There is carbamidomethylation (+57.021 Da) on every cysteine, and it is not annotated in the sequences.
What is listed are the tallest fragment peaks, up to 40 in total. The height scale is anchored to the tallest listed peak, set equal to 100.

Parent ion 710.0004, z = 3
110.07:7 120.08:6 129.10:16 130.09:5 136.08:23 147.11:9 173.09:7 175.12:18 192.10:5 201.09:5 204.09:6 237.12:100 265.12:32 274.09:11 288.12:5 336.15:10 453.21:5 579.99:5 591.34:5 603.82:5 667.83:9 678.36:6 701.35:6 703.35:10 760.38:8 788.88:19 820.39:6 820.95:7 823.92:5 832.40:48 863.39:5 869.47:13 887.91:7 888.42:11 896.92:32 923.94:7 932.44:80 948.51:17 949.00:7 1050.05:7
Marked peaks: 237.12 -> a2, 932.44 -> y17++, 832.40 -> y15++, 265.12 -> b2, 896.92 -> y16++, 136.08 -> imm(Y), 788.88 -> y14++, 175.12 -> y1, 888.42 -> y16-NH3++, 336.15 -> b3, 703.35 -> y12++, 667.83 -> y11++, 760.38 -> y13++, 887.91 -> y16-H2O++, 923.94 -> y17-NH3++, 173.09 -> internal-AE-CO, 201.09 -> internal-AE
Peptide: TYAESGNAQAAAICEYPRR
Confidence: very high
Also possible: none
Modifications: only the fixed ones
Chemical formula: C89H138N28O31S
Monoisotopic mass: 2126.9804 Da
Share of listed intensity explained: 72%
Bond coverage: 8 of 18
Protein match: Peroxidasin homolog (PXDN, Q92626)
Location: 209-227
Organism: Homo sapiens
Measured neutral mass: 2126.979 Da

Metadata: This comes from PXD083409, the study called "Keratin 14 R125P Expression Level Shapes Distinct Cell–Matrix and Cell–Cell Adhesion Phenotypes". Sample from Homo sapiens. The sample: material: integrin adhesion complexes from keratinocytes; time: 72 h culture; extract: DTBP-crosslinked integrin adhesion complex isolation, in-gel trypsin digestion. The peptides come from proteins digested with trypsin. Run on Q Exactive HF.